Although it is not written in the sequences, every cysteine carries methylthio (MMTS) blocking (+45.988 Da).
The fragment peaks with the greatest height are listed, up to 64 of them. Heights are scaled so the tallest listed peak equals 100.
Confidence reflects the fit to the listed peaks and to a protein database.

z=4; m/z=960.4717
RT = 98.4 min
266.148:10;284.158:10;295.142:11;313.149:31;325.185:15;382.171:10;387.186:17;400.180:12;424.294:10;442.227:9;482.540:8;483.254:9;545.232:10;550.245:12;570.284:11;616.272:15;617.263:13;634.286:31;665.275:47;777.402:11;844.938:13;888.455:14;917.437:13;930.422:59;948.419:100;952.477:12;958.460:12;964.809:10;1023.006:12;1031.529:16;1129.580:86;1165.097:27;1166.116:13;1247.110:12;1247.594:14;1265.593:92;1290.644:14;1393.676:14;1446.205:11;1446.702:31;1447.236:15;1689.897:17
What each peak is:
* 952.477 = y9
* 1265.593 = y12
* 1393.676 = y13
* 844.938 = y16++
* 888.455 = y17++
* 1031.529 = y20++
* 1129.580 = y22++
* 1165.097 = y23++
* 1446.205 = y28++
* 387.186 = b4
* 550.245 = b5
* 665.275 = b6
* 948.419 = b9
* 1247.594 = y12-H2O
* 1023.006 = y20-NH3++
* 930.422 = b9-H2O
* 266.148 = internal PSV-H2O
* 284.158 = internal PSV
* 313.149 = internal PNT
* 325.185 = internal PVQ
* 400.180 = internal PNTS
* 442.227 = internal KPTD
* 483.254 = internal PVQSA
* 570.284 = internal PVQSAS
* 1446.702 = y28++ iso1
What it could be:
1. ASLDYDPSVPNTSYAPVQSASPVVKPTDNTSSSSNKK, probability 90%
Chemical formula: C164H260N44O62; Precursor mass error: +0.8 ppm; Share of listed intensity explained: 75%; Source protein: Tricalbin-3 (TCB3, Q03640); Location: 1353-1389; Neutral mass: 3837.858 Da; Order taken from the database: A1-D4, P7-V9, P10-Y14, P16-V17, Q18-A20, P22-V24, P26-D28, N29-K37

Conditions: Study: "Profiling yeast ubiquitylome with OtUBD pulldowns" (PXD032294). The biological source of the sample is Saccharomyces cerevisiae. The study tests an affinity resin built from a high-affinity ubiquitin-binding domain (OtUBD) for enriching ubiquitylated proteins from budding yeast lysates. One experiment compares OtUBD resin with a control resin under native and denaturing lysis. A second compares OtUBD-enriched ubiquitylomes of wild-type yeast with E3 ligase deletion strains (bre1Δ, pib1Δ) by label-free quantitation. The proteins were cleaved with trypsin. The instrument was Q Exactive.